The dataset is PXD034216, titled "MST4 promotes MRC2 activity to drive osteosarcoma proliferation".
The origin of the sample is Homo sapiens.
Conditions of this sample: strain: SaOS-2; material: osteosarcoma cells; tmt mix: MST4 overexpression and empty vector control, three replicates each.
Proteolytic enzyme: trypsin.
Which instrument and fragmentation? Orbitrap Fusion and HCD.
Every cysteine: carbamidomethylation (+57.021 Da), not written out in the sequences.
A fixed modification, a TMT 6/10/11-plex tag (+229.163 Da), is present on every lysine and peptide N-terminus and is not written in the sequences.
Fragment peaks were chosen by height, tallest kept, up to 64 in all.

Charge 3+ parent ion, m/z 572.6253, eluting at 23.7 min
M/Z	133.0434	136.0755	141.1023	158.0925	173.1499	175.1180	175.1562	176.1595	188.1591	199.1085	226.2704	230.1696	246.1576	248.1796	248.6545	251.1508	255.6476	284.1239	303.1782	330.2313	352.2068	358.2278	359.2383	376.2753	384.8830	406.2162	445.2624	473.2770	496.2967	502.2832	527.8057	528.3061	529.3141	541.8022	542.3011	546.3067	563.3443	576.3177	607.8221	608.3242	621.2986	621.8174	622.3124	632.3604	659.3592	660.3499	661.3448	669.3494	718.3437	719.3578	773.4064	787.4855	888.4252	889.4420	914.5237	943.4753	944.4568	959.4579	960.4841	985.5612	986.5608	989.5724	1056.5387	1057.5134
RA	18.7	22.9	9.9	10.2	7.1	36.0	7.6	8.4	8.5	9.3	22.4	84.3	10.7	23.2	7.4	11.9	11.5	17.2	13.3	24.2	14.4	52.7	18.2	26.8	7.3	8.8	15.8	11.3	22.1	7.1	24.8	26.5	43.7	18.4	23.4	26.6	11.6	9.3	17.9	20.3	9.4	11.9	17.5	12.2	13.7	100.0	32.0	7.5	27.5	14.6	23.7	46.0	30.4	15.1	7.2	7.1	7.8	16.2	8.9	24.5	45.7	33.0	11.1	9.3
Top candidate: QSTNPADNYHLAR
How sure: 99%
Other contenders: none
Formula: C70[13C]4H115N22[15N]O24 | Monoisotopic mass: 1714.8590 Da | Error: -2.9 ppm | Source protein: Transcription initiation factor TFIID subunit 8 (TAF8, Q7Z7C8) | Position in protein: 21-33
Peak annotations:
136.0755 → immonium Y
158.0925 → y1-NH3
175.1180 → y1
230.1696 → whole tag
246.1576 → y2
248.6545 → y4²⁺
284.1239 → internal PAD
330.2313 → a1
358.2278 → b1
359.2383 → y3
445.2624 → b2
496.2967 → y4
528.3061 → b3-H2O
546.3067 → b3
659.3592 → y5
660.3499 → b4
773.4064 → y6
888.4252 → y7
943.4753 → b7
959.4579 → y8
1056.5387 → y9
1057.5134 → b8